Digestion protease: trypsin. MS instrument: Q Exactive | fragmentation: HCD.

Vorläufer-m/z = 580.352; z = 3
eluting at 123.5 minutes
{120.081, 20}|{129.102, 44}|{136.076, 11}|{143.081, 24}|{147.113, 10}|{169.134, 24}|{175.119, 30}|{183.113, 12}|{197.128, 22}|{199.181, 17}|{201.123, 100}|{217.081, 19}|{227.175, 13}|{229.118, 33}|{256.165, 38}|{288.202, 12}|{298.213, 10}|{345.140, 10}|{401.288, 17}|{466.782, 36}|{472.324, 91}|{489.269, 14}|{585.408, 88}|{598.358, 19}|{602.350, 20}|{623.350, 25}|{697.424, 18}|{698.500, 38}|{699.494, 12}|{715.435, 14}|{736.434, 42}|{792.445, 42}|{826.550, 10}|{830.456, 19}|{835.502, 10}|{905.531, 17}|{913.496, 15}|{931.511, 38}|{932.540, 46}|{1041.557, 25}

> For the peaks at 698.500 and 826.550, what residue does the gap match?
The difference is 128.050, which corresponds to glutamine (Q), residue mass 128.059.

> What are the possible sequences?
KIVQEVSEQLIALLR (99%)

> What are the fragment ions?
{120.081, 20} ?|{129.102, 44} ?|{136.076, 11} ?|{143.081, 24} ?|{147.113, 10} ?|{169.134, 24} ?|{175.119, 30} y1|{183.113, 12} ?|{197.128, 22} ?|{199.181, 17} ?|{201.123, 100} ?|{217.081, 19} ?|{227.175, 13} ?|{229.118, 33} ?|{256.165, 38} ?|{288.202, 12} y2|{298.213, 10} LIA internal|{345.140, 10} SEQ internal|{401.288, 17} y3|{466.782, 36} ?|{472.324, 91} y4|{489.269, 14} ?|{585.408, 88} y5|{598.358, 19} b5|{602.350, 20} ?|{623.350, 25} ?|{697.424, 18} b6|{698.500, 38} y6|{699.494, 12} ?|{715.435, 14} ?|{736.434, 42} ?|{792.445, 42} ?|{826.550, 10} y7|{830.456, 19} ?|{835.502, 10} ?|{905.531, 17} ?|{913.496, 15} b8|{931.511, 38} ?|{932.540, 46} ?|{1041.557, 25} b9

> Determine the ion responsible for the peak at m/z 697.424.
mz=697.424; ion=b6; description=the first 6 residues (KIVQEV), charge 1+